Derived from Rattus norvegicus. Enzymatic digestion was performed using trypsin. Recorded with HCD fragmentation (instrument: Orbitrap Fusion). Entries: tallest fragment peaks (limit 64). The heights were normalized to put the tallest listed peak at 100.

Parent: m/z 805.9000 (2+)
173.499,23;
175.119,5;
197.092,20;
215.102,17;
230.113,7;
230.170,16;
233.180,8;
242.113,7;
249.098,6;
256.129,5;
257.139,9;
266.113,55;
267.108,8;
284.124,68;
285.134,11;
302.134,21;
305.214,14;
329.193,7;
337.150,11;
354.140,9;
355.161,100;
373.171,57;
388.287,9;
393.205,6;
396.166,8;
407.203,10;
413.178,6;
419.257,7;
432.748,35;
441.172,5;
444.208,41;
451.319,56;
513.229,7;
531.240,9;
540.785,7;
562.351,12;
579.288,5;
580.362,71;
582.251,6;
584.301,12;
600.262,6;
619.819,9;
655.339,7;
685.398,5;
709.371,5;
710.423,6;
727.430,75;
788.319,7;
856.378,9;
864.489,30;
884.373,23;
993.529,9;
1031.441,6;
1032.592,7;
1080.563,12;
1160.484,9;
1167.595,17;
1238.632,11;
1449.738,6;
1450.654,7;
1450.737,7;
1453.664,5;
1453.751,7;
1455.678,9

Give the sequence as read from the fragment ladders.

The precursor ion (m/z 805.9000, charge 2+) has a neutral mass of 1609.785 Da.

y series, read from the C-terminus, beginning at water plus a proton (19.018):
y1 451.319: +432.301 = K(+304.21)
y2 580.362: +129.043 = E
y3 727.430: +147.068 = F
y4 864.489: +137.059 = H
y5 993.529: +129.040 = E
y6 1080.563: +87.034 = S
y7 1167.595: +87.032 = S
y8 1238.632: +71.037 = A
From: last y ion; to: whole peptide (MH+); difference: 372.16 = perhaps W + W

In the b series, reading runs from the N-terminus and begins at a proton (1.007):
b2 215.102: +214.095 = a gap that may be D + V (this step gives no order)
b3 302.134: +87.032 = S
b4 373.171: +71.037 = A
b5 444.208: +71.037 = A
b6 531.240: +87.032 = S
b 884.373: +353.133 = an open gap
b 1031.441: +147.068 = F
b 1160.484: +129.043 = E
What remains between the final b ion and the whole peptide (MH+, less water)? 432.30 = K(+304.21)

Reading, N- to C-terminus: {214.095}SAASSEHFEK[+304.2071] (unresolved stretches are given as masses).

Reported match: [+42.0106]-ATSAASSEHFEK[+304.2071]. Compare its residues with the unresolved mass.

- [+42.0106]-AT: calculated 214.095, observed 214.095
Total: 1609.791 Da calculated, 1609.785 Da from the precursor.

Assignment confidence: firm, 99%
Fragment ions:
mz,ion
197.092,b2-H2O+
215.102,b2+
230.113,internal SAA
249.098,internal EH-H2O
257.139,internal HF-CO
267.108,internal EH
284.124,b3-H2O+
285.134,internal HF
302.134,b3+
305.214,whole tag
354.140,internal SEH
355.161,b4-H2O+
373.171,b4+
441.172,internal SSEH
444.208,b5+
451.319,y1+
513.229,b6-H2O+
531.240,b6+
540.785,y6++
562.351,y2-H2O+
580.362,y2+
584.301,y7++
600.262,b7-H2O+
619.819,y8++
655.339,y9++
727.430,y3+
856.378,a9+
864.489,y4+
884.373,b9+
993.529,y5+
1031.441,b10+
1080.563,y6+
1160.484,b11+
1167.595,y7+
1238.632,y8+